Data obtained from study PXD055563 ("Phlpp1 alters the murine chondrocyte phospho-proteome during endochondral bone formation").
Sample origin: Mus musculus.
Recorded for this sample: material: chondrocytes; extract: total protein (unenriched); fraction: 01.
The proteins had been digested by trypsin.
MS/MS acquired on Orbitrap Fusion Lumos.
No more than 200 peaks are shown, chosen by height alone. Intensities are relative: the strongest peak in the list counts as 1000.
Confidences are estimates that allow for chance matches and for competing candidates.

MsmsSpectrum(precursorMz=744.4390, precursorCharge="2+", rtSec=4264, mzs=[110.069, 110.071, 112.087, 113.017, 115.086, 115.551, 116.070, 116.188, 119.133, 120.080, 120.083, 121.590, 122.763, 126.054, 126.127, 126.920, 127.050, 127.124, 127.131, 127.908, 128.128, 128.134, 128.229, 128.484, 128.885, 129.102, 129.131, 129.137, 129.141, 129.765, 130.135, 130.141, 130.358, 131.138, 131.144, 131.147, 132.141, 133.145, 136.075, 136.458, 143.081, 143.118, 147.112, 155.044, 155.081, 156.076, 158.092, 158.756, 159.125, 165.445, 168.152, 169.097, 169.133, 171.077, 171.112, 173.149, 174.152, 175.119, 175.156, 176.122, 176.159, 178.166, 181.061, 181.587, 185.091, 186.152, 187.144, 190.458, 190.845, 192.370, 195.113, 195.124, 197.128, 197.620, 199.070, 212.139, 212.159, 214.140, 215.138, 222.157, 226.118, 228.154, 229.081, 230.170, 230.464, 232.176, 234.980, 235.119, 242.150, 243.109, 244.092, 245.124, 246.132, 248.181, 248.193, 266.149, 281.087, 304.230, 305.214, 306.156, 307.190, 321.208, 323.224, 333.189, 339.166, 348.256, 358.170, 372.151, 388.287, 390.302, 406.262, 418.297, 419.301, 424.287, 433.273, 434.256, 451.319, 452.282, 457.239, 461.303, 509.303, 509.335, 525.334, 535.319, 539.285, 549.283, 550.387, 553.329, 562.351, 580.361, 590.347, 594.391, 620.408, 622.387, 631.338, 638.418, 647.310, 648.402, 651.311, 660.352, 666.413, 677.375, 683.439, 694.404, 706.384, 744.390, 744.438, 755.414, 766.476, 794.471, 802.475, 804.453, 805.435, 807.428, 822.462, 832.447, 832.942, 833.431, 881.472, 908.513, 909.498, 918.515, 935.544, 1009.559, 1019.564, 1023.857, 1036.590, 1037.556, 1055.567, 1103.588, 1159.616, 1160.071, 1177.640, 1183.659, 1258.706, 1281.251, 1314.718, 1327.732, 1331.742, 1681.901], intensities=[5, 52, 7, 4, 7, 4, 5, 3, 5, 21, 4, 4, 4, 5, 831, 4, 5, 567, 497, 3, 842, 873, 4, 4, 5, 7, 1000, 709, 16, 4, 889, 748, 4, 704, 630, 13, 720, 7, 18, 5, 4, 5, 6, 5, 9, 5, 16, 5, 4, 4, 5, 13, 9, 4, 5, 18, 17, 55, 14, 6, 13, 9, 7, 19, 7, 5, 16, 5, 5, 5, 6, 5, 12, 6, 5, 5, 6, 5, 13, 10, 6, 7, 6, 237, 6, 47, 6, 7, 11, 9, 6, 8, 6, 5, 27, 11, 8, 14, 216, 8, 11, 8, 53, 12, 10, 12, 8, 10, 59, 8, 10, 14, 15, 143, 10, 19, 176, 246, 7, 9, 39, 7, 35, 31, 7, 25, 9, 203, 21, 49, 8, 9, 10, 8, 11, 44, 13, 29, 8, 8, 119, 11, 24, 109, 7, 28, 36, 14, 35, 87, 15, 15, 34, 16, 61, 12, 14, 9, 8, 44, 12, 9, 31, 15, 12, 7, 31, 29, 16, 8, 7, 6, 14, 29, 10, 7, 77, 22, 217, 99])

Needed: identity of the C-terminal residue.
That is lysine (K).

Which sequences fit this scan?
1. [TMTpro]-FTLQNEK[TMTpro]: 99%

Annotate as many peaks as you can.
- imm(F), 120.080
- tag reporter, 126.127
- tag reporter, 127.124
- tag reporter, 127.131
- tag reporter, 128.128
- tag reporter, 128.134
- tag reporter, 129.131
- tag reporter, 129.137
- tag reporter, 129.141
- tag reporter, 130.135
- tag reporter, 130.141
- tag reporter, 131.138
- tag reporter, 131.144
- tag reporter, 131.147
- tag reporter, 132.141
- tag reporter, 133.145
- TL-28 internal, 187.144
- TL-18 internal, 197.128
- TL internal, 215.138
- LQ internal, 242.150
- QN internal, 243.109
- NE internal, 244.092
- intact tag, 305.214
- QNE internal, 372.151
- a1, 424.287
- y1, 451.319
- b1, 452.282
- TLQN internal, 457.239
- a2, 525.334
- b2-18, 535.319
- b2, 553.329
- y2-18, 562.351
- y2, 580.361
- a3, 638.418
- b3-18, 648.402
- b3, 666.413
- y3-17, 677.375
- y3, 694.404
- parent(2+), 744.438
- a4, 766.476
- b4, 794.471
- y4-18, 804.453
- y4-17, 805.435
- y4, 822.462
- b5, 908.513
- y5-17, 918.515
- y5, 935.544
- a6, 1009.559
- y6, 1036.590
- b6, 1037.556

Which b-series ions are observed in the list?
b1, b2, b3, b4, b5 and b6.